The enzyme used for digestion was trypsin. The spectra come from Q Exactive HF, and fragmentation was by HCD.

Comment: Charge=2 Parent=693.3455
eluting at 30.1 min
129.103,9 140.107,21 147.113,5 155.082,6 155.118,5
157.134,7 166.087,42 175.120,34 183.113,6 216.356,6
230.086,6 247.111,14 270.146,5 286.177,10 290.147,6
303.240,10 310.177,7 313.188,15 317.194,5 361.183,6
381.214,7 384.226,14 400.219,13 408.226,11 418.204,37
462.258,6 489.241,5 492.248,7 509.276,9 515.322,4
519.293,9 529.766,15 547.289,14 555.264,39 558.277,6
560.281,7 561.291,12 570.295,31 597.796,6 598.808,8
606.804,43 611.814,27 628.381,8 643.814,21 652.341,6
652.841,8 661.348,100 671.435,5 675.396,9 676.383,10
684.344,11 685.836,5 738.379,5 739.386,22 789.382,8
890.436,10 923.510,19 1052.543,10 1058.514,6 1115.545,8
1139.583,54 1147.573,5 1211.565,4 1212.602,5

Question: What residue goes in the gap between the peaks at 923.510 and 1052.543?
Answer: Gap: 129.033 | Match: glutamate (E) | Residue mass: 129.043

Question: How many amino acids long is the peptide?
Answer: Residues: 11.

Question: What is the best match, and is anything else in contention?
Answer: VM[Oxidation]SEK[Propionyl]K[Propionyl]HGADR
Confidence: highly likely

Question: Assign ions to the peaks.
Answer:
- y1, 175.120
- b2-CH4SO, 183.113
- b2, 247.111
- b3-CH4SO, 270.146
- y2, 290.147
- y3, 361.183
- y4, 418.204
- y7 2+, 462.258
- y5, 555.264
- y9-H2O 2+, 561.291
- y9 2+, 570.295
- y10-CH4SO 2+, 611.814
- y10 2+, 643.814
- precursor-CH4SO 2+, 661.348
- precursor-H2O 2+, 684.344
- y6, 739.386
- y7, 923.510
- y8, 1052.543
- y9, 1139.583
- b10-CH4SO, 1147.573
- b10, 1211.565

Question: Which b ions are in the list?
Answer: b2 and b10.

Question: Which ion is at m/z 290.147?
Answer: m/z 290.147 is labelled y2, which refers to the last 2 residues (DR), charge 1+.